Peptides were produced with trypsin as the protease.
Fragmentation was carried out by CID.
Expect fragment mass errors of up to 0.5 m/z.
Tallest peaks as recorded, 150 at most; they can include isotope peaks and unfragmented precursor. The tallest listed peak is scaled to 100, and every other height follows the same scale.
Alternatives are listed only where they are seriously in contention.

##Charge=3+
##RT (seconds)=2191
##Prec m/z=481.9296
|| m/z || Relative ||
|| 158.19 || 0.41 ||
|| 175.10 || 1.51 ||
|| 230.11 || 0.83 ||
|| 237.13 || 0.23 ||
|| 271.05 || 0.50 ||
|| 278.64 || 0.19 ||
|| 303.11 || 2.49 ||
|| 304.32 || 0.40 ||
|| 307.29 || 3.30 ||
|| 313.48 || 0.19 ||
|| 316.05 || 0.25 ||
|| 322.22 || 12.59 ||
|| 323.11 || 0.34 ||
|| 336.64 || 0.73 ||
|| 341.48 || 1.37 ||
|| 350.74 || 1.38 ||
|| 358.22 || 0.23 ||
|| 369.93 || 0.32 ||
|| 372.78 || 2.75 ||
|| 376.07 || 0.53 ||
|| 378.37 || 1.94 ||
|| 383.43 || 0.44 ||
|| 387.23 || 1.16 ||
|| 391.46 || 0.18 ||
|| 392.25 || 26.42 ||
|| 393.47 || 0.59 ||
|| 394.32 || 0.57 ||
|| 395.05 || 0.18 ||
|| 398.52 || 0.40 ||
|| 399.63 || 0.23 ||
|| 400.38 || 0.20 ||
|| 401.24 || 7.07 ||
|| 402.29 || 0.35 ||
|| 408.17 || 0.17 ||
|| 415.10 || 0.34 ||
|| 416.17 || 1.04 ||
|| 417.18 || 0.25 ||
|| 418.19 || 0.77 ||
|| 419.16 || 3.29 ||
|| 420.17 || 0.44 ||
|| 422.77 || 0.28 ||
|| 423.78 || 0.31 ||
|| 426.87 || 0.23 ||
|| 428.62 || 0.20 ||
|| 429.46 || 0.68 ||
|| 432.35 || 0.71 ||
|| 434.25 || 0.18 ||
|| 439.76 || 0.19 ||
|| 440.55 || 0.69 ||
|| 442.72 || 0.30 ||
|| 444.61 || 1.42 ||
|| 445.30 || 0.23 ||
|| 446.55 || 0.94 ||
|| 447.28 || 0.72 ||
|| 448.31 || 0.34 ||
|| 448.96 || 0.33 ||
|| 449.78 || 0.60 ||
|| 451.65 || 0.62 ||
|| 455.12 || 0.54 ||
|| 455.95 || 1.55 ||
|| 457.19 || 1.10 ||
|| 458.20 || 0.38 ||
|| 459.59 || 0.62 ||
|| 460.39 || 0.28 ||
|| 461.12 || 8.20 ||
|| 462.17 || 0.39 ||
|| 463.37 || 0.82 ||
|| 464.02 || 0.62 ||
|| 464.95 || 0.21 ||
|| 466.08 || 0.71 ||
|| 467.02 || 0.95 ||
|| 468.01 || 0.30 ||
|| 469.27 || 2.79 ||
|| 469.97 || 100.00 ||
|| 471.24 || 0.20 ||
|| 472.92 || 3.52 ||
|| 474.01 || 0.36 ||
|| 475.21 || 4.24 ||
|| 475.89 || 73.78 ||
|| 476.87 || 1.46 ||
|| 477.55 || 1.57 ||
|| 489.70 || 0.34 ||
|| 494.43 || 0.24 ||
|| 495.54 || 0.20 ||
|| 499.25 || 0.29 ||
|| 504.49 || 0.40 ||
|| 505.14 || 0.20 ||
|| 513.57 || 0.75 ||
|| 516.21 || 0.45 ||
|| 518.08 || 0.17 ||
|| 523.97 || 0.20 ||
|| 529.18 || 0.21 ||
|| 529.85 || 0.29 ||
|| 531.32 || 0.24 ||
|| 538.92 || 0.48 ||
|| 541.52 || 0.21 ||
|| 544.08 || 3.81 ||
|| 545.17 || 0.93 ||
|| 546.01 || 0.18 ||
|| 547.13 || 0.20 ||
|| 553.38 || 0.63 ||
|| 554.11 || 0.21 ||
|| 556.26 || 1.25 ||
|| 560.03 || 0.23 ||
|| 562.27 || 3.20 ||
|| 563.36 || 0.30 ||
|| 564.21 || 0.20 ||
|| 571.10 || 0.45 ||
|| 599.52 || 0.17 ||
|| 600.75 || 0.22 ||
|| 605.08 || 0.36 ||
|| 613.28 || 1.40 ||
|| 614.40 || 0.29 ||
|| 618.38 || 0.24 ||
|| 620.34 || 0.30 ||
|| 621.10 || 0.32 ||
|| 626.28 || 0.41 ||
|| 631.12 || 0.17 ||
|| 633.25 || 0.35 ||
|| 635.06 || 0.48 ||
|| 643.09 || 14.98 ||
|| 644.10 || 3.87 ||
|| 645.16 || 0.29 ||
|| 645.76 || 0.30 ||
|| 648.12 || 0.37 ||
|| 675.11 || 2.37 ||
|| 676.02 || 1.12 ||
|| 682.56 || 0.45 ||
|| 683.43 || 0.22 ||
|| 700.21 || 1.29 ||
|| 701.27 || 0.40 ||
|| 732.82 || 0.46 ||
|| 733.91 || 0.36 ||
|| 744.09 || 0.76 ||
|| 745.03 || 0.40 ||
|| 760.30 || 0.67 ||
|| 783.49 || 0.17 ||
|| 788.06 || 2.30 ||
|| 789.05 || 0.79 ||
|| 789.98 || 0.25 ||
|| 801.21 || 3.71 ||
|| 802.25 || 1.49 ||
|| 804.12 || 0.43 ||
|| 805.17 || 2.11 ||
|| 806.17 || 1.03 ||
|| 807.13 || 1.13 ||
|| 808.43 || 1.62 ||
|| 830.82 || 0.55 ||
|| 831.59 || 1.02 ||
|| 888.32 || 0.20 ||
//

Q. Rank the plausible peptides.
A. [TMT6plex]-VQVGSTPQDQR, probability 99%

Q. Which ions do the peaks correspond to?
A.
303.11	y2+
322.22	y5++
372.78	y6++
392.25	b6-H2O++
401.24	b6++
475.89	p-H2O+++
562.27	b9-H2O++
643.09	y5+
644.10	y5+ isotope
801.21	b6+
802.25	b6+ isotope